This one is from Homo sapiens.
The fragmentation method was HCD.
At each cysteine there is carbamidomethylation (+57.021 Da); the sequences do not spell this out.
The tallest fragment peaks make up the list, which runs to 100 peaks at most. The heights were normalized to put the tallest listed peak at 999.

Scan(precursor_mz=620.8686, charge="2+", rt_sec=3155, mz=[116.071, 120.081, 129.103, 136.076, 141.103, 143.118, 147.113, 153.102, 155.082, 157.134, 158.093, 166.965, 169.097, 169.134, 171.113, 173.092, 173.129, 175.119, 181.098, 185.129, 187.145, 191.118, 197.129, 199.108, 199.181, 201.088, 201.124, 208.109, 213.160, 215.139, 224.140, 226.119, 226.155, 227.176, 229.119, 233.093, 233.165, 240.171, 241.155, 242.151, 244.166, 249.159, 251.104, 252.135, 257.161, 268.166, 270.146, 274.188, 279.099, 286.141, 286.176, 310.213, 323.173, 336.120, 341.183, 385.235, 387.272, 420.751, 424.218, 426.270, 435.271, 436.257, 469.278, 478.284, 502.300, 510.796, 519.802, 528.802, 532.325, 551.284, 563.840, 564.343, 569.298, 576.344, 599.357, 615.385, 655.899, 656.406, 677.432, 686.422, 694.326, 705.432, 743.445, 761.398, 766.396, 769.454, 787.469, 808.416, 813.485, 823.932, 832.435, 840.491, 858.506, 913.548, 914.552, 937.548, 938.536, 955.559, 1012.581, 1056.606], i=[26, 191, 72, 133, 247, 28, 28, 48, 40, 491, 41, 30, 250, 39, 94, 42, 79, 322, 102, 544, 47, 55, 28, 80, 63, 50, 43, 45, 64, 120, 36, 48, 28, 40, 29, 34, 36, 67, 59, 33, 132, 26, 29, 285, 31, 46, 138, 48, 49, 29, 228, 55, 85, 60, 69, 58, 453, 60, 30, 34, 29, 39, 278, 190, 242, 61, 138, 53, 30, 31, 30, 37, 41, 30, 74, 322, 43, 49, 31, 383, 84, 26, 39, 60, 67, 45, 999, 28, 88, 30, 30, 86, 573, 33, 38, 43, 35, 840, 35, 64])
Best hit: ALTPATALDLVR (99%)
Molecular formula: C55H97N15O17 | Precursor mass error: +3.2 ppm | Bonds covered: 10 of 11 | From protein: Adenylyltransferase and sulfurtransferase MOCS3 (MOCS3, O95396) | Residues: 160-171
Ions assigned: 141.10 is internal-PA-CO, 155.08 is internal-AT-H2O, 157.13 is a2, 158.09 is y1-NH3, 169.10 is internal-PA, 171.11 is internal-TP-CO, 173.09 is internal-AT, 175.12 is y1, 181.10 is internal-TP-H2O, 185.13 is b2, 187.15 is internal-LT-CO, 197.13 is internal-LT-H2O, 199.11 is internal-TP, 201.12 is internal-LD-CO, 213.16 is internal-LV, 215.14 is internal-LT, 229.12 is internal-LD, 252.14 is internal-TPA-H2O, 257.16 is y2-NH3, 268.17 is b3-H2O, 270.15 is internal-TPA, 274.19 is y2, 286.18 is b3, 341.18 is internal-PATA, 385.24 is y7-H2O^2+, 387.27 is y3, 420.75 is y8-H2O^2+, 436.26 is b5-H2O, 469.28 is y9-H2O^2+, 478.28 is y9^2+, 502.30 is y4, 519.80 is y10-H2O^2+, 528.80 is y10^2+, 569.30 is internal-PATALD, 576.34 is y11-H2O^2+, 615.39 is y5, 686.42 is y6, 769.45 is y7-H2O, 787.47 is y7, 840.49 is y8-H2O, 858.51 is y8, 937.55 is y9-H2O, 938.54 is y9-NH3, 955.56 is y9, 1056.61 is y10